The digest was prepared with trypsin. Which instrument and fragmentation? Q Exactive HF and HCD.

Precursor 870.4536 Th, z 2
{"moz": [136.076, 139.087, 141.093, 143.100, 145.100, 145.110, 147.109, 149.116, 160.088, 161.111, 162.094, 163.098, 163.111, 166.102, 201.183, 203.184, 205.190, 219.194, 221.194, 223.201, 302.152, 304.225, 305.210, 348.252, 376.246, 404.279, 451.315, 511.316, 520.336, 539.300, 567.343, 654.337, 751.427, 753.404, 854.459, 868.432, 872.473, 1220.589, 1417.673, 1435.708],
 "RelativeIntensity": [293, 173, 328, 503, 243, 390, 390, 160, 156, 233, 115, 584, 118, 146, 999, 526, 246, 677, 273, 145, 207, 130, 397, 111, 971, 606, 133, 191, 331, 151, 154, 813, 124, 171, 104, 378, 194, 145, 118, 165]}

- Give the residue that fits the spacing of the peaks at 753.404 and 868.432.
  Measured gap 115.028 versus residue mass 115.027: a match to aspartate (D).

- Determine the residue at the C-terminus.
  Lysine, i.e. K.

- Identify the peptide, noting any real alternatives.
  * (+304.21)-AYDVDGGGYSK(+304.21), probability 99%

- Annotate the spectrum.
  [(136.076, "immonium Y"), (305.210, "intact tag"), (348.252, "a1"), (376.246, "b1"), (451.315, "y1"), (511.316, "a2"), (520.336, "y2-H2O"), (654.337, "b3"), (753.404, "b4"), (854.459, "y6-H2O"), (868.432, "b5"), (872.473, "y6")]

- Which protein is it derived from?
  thioredoxin-dependent peroxiredoxin (MAE_60930, B0JK61), residues 101 to 111.